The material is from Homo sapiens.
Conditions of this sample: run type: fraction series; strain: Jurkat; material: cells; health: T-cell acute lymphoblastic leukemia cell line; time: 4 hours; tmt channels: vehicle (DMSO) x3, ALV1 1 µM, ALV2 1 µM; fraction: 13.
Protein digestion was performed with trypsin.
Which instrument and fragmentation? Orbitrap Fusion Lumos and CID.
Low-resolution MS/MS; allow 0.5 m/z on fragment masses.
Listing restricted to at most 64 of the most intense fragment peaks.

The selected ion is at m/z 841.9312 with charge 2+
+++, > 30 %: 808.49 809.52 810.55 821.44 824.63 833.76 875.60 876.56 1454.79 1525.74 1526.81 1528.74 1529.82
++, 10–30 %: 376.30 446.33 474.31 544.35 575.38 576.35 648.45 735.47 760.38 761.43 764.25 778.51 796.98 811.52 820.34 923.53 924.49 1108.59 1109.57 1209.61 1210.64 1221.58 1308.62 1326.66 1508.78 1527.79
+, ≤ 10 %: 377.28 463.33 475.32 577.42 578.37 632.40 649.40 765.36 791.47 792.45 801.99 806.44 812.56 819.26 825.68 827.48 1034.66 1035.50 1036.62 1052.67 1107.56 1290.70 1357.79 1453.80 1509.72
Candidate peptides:
  [TMT6plex]-PFTGQDC[Carbamidomethyl]ANSK[TMT6plex]: 0.99
Modified residues: a TMT 6/10/11-plex tag on the N-terminus, carbamidomethylation on C7 and a TMT 6/10/11-plex tag on K11
Molecular formula: C66[13C]8H117N17[15N]2O23S
Explained intensity: 23%
Bond coverage: 9 of 10
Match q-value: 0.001
Source protein: Transcription factor Gibbin (AHDC1, Q5TGY3)
Position in protein: 986-996
Precursor neutral mass: 1681.848 Da
Peak assignments: 376.30 is y(1)+, 377.28 is y(1)+ isotope, 446.33 is a(2)+ or y(2)-NH3+, 463.33 is y(2)+, 474.31 is b(2)+, 575.38 is b(3)+, 577.42 is y(3)+, 632.40 is b(4)+, 648.45 is y(4)+, 760.38 is b(5)+, 791.47 is y(5)-NH3+, 808.49 is y(5)+, 875.60 is b(6)+, 923.53 is y(6)+, 1034.66 is y(7)-NH3+, 1035.50 is b(7)+, 1108.59 is y(8)+, 1209.61 is y(9)+, 1290.70 is b(10)-NH3+